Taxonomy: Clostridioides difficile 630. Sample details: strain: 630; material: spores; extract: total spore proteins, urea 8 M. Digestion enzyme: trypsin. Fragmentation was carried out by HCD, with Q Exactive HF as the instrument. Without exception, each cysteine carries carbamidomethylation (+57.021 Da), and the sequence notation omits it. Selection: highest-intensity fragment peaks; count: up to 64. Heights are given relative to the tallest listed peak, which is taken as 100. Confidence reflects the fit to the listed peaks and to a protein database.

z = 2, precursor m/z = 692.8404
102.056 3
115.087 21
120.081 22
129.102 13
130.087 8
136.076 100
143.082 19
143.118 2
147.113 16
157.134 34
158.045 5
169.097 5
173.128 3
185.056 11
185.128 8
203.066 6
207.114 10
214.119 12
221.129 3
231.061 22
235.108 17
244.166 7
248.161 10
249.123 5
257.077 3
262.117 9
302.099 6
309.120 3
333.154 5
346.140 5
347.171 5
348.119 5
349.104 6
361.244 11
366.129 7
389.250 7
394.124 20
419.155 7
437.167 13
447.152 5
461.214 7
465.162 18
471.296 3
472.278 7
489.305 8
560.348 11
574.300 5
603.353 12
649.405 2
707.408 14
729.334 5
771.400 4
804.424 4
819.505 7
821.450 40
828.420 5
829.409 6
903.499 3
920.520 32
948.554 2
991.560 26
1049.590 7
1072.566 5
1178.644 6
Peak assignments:
- imm(F), 120.08
- y1-H2O, 129.10
- y1-NH3, 130.09
- imm(Y), 136.08
- y1, 147.11
- a2, 203.07
- internal-YA-CO, 207.11
- internal-VN, 214.12
- b2, 231.06
- internal-YA, 235.11
- y2, 248.16
- internal-NF, 262.12
- internal-NFA, 333.15
- internal-FAQ, 347.17
- y3, 361.24
- a3, 366.13
- b3, 394.12
- a4, 437.17
- b4-H2O, 447.15
- internal-NFAQ, 461.21
- b4, 465.16
- y4-H2O, 471.30
- y4-NH3, 472.28
- y4, 489.31
- y6, 707.41
- y7-NH3, 804.42
- y7, 821.45
- y8-NH3, 903.50
- y8, 920.52
- y9, 991.56
First choice: N[+0.9840]DYAVNFAQLTK
Chance of being right: 0.99
Alternatives: -
Chemical formula: C62H93N15O21
Calculated mass: 1383.6670 Da
Bond coverage: 9 of 11